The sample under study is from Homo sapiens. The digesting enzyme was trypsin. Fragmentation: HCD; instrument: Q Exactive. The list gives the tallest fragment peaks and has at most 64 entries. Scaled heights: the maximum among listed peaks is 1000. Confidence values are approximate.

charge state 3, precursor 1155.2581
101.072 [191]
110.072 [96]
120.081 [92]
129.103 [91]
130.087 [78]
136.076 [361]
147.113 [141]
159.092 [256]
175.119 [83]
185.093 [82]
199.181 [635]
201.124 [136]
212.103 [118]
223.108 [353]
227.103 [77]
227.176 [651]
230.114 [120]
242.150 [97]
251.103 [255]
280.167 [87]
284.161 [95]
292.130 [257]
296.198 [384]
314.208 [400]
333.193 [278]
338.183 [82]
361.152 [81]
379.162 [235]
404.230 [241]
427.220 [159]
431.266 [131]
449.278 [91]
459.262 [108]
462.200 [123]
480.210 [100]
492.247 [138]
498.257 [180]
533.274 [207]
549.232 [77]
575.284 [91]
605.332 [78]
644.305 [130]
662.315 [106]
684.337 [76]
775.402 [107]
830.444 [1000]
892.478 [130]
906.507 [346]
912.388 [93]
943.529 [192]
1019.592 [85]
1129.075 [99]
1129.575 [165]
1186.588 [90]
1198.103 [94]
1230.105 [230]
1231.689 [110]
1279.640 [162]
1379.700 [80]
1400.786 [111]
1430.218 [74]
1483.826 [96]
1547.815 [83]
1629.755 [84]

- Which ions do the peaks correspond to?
  147.113 = y1, 333.193 = y2, 404.230 = y3, 533.274 = y4, 830.444 = y7, 943.529 = y8, 1400.786 = y13, 1547.815 = y14, 892.478 = y16^2, 1129.075 = y20^2, 1186.588 = y21^2, 1230.105 = y22^2, 1279.640 = y23^2, 1379.700 = y25^2, 1430.218 = y26^2, 227.176 = b2, 314.208 = b3, 605.332 = b5, 129.103 = y1-18, 130.087 = y1-17, 1483.826 = y14-64, 1198.103 = y22-64^2, 296.198 = b3-18, 459.262 = b4-18, 775.402 = b7-18, 199.181 = a2, 185.093 = int(PS), 201.124 = int(LS), 212.103 = int(QT-18), 223.108 = int(SY-28), 230.114 = int(QT), 251.103 = int(SY), 292.130 = int(YQ), 361.152 = int(SYQ-18), 379.162 = int(SYQ), 427.220 = int(PSLE), 480.210 = int(SYQT), 492.247 = int(LSYQ), 498.257 = int(PSLEA), 684.337 = int(PSLEAW), 101.072 = Imm-Q, 110.072 = Imm-H, 136.076 = Imm-Y, 159.092 = Imm-W, 1129.575 = y20^2 iso1

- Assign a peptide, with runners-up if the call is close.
  - LLSYQTSLVSDGETWHVM[+15.9949]GISSLLPSLEAWK	near certain, 99%

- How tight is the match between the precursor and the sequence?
  The calculated m/z comes out at 1155.2533, for an error of +4.1 ppm.

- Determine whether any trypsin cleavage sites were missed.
  None present.

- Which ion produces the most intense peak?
  m/z 830.444 is identified as y7, representing the last 7 residues (PSLEAWK), charge 1+.